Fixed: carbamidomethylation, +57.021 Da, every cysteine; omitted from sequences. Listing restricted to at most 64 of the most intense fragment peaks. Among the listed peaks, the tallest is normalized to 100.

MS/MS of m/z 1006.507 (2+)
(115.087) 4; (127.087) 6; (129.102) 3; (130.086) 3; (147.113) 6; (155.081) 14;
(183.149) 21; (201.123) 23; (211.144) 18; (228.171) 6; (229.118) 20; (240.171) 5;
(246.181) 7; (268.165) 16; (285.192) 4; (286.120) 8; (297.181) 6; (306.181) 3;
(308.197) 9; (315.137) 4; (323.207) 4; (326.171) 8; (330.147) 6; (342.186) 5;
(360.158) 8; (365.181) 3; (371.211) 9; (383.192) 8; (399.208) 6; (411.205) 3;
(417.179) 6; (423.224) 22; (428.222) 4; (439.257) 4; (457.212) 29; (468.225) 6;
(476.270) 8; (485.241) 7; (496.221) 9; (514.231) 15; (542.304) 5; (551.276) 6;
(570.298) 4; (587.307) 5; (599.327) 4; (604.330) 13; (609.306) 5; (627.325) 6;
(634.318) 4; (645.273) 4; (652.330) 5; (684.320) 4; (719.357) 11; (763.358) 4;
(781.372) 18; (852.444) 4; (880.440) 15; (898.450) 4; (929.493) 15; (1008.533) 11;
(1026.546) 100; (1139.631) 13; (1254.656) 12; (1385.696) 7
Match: DLMGPLMDLPPIDQTEVK - confident, 99%
Modifications: none; Chemical formula: C88H146N20O29S2; Neutral mass: 2010.999 Da; Residues the ladder does not order: D1-L2, P11-I12, T15-E16
Interpreted peaks:
ion	m/z
GP-CO internal	127.087
y1-H2O	129.102
y1-NH3	130.086
y1	147.113
GP internal	155.081
PL-CO internal	183.149
a2	201.123
PL internal	211.144
y2-H2O	228.171
b2	229.118
y2	246.181
GPL internal	268.165
MGP internal	286.120
LPP internal	308.197
DLP internal	326.171
PLM internal	342.186
b3	360.158
LMGP internal	399.208
b4	417.179
DLPP internal	423.224
PLMD internal	457.212
y4	476.270
b5-H2O	496.221
b5	514.231
PLMDL internal	570.298
y5-NH3	587.307
y5	604.330
b6-H2O	609.306
PPIDQT internal	652.330
PIDQTE internal	684.320
y6	719.357
y8	929.493
y9-H2O	1008.533
y9	1026.546
y10	1139.631
y11	1254.656
y12	1385.696

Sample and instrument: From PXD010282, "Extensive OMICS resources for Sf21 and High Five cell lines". The study covers Spodoptera frugiperda and Trichoplusia ni. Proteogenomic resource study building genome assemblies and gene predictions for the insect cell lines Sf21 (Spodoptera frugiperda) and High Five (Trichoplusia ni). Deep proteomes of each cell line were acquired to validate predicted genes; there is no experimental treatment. The enzyme used for digestion was trypsin. The peak lists were processed by MaxQuant, which moves fragments of known charge to their 1+ m/z.